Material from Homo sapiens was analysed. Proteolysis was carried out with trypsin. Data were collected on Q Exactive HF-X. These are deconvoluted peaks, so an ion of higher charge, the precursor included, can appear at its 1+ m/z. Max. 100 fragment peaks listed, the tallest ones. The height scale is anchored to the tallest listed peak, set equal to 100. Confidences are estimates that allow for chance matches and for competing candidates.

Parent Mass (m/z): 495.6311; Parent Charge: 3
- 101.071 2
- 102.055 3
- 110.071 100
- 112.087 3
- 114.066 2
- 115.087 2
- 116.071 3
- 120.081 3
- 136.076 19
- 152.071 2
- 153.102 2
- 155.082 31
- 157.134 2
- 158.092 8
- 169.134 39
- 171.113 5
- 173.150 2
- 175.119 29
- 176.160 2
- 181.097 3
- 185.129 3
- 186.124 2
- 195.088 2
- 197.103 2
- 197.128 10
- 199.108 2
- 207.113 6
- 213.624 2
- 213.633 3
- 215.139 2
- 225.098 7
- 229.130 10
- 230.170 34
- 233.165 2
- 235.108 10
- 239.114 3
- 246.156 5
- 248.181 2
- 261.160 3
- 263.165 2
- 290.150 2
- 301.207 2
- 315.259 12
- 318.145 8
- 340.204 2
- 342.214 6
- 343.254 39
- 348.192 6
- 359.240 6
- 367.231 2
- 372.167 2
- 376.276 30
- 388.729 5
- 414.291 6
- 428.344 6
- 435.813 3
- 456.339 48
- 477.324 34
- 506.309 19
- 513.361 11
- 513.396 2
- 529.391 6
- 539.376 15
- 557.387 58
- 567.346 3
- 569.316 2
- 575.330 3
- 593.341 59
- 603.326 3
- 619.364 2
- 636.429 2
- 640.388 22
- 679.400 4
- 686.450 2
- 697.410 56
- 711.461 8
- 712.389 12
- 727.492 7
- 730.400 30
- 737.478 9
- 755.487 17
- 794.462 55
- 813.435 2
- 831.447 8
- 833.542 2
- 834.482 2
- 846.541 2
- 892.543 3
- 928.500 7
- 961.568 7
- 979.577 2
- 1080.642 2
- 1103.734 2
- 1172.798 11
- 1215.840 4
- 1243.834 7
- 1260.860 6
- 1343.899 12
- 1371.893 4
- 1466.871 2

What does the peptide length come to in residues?
Residue count: 11.

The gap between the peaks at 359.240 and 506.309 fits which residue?
Measured gap 147.069 versus residue mass 147.068: a match to phenylalanine (F).

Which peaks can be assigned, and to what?
- y1+, 175.119
- y2+, 246.156
- y3+, 359.240
- y4+, 506.309
- y5+, 593.341
- y6+, 730.400
- y7+, 831.447
- y8+, 928.500
- b1+, 343.254
- b2+, 456.339
- b3+, 557.387
- b5+, 755.487
- b6+, 892.543
- b7+, 979.577
- y1-NH3+, 158.092
- y2-NH3+, 229.130
- y3-NH3+, 342.214
- y5-H2O+, 575.330
- y6-H2O+, 712.389
- y7-H2O+, 813.435
- b3-H2O+, 539.376
- b4-H2O+, 636.429
- b5-H2O+, 737.478
- b7-H2O+, 961.568
- a1+, 315.259
- a2+, 428.344
- a3+, 529.391
- a5+, 727.492
- internal LA-CO, 157.134
- internal TP-CO, 171.113
- internal TP-H2O, 181.097
- internal LA, 185.129
- internal HS-CO, 197.103
- internal LT-H2O, 197.128
- internal TP, 199.108
- internal SF-CO, 207.113
- internal LT, 215.139
- internal HS, 225.098
- internal FL-CO, 233.165
- internal SF, 235.108
- internal TH, 239.114
- internal FL, 261.160
- internal SFL, 348.192
- internal HSF, 372.167
- imm H, 110.071
- imm R-NH3, 112.087
- imm F, 120.081
- whole tag, 230.170

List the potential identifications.
[TMT6plex]-LLTPTHSFLAR (confident)

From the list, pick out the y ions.
y1, y2, y3, y4, y5, y6, y7 and y8.

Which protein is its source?
Ensconsin (MAP7, Q14244), residues 229 to 239.

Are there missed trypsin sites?
The peptide contains none.

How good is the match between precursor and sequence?
The error is +0.1 ppm relative to the theoretical m/z of 495.6311.